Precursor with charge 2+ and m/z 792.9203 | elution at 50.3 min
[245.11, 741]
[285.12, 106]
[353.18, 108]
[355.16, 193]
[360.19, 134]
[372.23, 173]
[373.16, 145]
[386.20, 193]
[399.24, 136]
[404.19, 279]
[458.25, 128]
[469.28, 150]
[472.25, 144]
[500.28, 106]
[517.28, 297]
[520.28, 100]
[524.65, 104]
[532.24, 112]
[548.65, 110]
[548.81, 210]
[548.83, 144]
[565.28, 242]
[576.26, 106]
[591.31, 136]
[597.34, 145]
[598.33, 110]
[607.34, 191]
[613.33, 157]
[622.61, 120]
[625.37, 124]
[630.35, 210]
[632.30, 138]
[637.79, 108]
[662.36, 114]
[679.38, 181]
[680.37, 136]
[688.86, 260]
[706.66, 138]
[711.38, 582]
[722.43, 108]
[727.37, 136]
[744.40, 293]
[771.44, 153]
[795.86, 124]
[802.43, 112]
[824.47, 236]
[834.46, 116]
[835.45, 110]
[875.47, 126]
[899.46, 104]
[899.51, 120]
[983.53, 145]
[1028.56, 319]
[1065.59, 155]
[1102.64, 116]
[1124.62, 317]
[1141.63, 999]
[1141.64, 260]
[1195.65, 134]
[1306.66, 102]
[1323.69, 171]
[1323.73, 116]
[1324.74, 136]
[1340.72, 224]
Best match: FQQLLNGLNIAQPE
Confidence: 0.99
Other possibilities: n/a
Modifications: none
Formula: C71H113N19O22
Error: -3.0 ppm
Intensity explained: 34%
Bond coverage: 8 of 13
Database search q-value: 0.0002
Protein match: Carbamoyl phosphate synthase large chain (carB, Q9A4D6)
Position in protein: 690-703
Observed mass: 1583.826 Da
Cleavage: one end was not made by the enzyme
Stretches of unproven order: F1-Q3, G7-N9, P13-E14
Annotation:
[245.11, 741] y2
[285.12, 106] n/a
[353.18, 108] n/a
[355.16, 193] y3-H2O
[360.19, 134] n/a
[372.23, 173] n/a
[373.16, 145] y3
[386.20, 193] n/a
[399.24, 136] n/a
[404.19, 279] b3
[458.25, 128] n/a
[469.28, 150] internal QLLN
[472.25, 144] n/a
[500.28, 106] n/a
[517.28, 297] b4
[520.28, 100] n/a
[524.65, 104] n/a
[532.24, 112] n/a
[548.65, 110] n/a
[548.81, 210] n/a
[548.83, 144] n/a
[565.28, 242] n/a
[576.26, 106] n/a
[591.31, 136] n/a
[597.34, 145] n/a
[598.33, 110] n/a
[607.34, 191] n/a
[613.33, 157] b5-NH3
[622.61, 120] n/a
[625.37, 124] n/a
[630.35, 210] b5
[632.30, 138] n/a
[637.79, 108] n/a
[662.36, 114] n/a
[679.38, 181] n/a
[680.37, 136] n/a
[688.86, 260] n/a
[706.66, 138] n/a
[711.38, 582] n/a
[722.43, 108] n/a
[727.37, 136] b6-NH3
[744.40, 293] b6
[771.44, 153] n/a
[795.86, 124] n/a
[802.43, 112] n/a
[824.47, 236] n/a
[834.46, 116] n/a
[835.45, 110] n/a
[875.47, 126] n/a
[899.46, 104] n/a
[899.51, 120] n/a
[983.53, 145] n/a
[1028.56, 319] b9
[1065.59, 155] n/a
[1102.64, 116] n/a
[1124.62, 317] b10-NH3
[1141.63, 999] n/a
[1141.64, 260] b10
[1195.65, 134] b11-NH3
[1306.66, 102] n/a
[1323.69, 171] b12-NH3
[1323.73, 116] n/a
[1324.74, 136] n/a
[1340.72, 224] b12

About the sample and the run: The sample was prepared from Caulobacter vibrioides NA1000. Digestion of the proteins employed trypsin. The experiment used timsTOF Pro as its mass spectrometer.